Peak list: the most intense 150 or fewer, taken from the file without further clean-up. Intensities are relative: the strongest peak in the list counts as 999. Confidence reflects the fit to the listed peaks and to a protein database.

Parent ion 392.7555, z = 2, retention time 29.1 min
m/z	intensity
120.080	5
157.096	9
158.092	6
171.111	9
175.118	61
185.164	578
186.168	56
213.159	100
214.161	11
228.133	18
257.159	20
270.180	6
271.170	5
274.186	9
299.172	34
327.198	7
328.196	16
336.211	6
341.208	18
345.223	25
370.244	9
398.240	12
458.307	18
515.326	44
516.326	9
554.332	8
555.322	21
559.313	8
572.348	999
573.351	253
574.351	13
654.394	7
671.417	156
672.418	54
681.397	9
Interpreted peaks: 175.118 = y1, 274.186 = y2, 345.223 = y3, 458.307 = y4, 515.326 = y5, 572.348 = y6, 671.417 = y7, 336.211 = y7++, 213.159 = b2, 270.180 = b3, 327.198 = b4, 158.092 = y1-NH3, 257.159 = y2-NH3, 328.196 = y3-NH3, 555.322 = y6-NH3, 654.394 = y7-NH3, 185.164 = a2, 157.096 = internal VG, 171.111 = internal GL, 228.133 = internal GGL, 299.172 = internal GGLA, 186.168 = a2 isotope, 214.161 = b2 isotope, 516.326 = y5 isotope, 573.351 = y6 isotope, 574.351 = y6 2nd isotope, 672.418 = y7 isotope
Match: LVGGLAVR, confident
Mods: none
Formula: C35H65N11O9
Calculated monoisotopic mass: 783.4967 Da
Precursor error: -0.3 ppm
Matched intensity: 97%
Bonds covered: 7 of 7
Source protein: Small ribosomal subunit protein uS3 (rps-3, P48152)
Protein's organism: Caenorhabditis elegans

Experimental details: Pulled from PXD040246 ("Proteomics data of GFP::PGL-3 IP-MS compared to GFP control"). Biological source: Caenorhabditis elegans. The digestion used trypsin. Spectra from Orbitrap Exploris 480, fragmentation method HCD.